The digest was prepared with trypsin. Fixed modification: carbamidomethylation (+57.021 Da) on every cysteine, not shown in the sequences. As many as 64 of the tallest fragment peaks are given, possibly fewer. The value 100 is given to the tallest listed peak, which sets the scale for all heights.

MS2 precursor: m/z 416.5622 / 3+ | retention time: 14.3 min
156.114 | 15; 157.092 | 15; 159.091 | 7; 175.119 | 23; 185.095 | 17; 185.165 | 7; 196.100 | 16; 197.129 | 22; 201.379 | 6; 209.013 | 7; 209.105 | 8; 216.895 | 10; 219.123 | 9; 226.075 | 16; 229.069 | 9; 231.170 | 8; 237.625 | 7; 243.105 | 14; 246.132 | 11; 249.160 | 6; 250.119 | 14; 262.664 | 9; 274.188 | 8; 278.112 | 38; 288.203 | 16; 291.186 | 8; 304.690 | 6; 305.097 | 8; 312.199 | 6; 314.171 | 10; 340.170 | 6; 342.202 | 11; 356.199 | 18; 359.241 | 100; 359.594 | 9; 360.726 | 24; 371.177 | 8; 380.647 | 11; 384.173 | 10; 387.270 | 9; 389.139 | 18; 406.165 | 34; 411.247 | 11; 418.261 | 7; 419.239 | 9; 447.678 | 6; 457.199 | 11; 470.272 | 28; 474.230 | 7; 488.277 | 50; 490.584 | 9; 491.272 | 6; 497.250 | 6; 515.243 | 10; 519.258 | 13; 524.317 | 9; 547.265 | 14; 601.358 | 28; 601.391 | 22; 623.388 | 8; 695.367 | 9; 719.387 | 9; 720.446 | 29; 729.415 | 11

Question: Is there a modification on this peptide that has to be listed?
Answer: Negative.

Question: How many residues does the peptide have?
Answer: Residues: 10.

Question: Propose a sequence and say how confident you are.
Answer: YNQLQLEALR (prob. 0.99)

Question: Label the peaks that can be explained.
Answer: 175.119: y1, 288.203: y2, 359.241: y3, 488.277: y4, 601.358: y5, 729.415: y6, 278.112: b2, 406.165: b3, 519.258: b4, 470.272: y4-H2O, 389.139: b3-NH3, 250.119: a2, 243.105: int. NQ, 314.171: int. LEA

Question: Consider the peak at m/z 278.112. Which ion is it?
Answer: The ion b2 gives the peak at m/z 278.112; it corresponds to the first 2 residues (YN), charge 1+.

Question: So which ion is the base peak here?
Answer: m/z 359.241 corresponds to y3, i.e. the last 3 residues (ALR), charge 1+.

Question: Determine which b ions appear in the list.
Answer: b2, b3 and b4.

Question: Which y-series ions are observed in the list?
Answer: y1, y2, y3, y4, y5 and y6.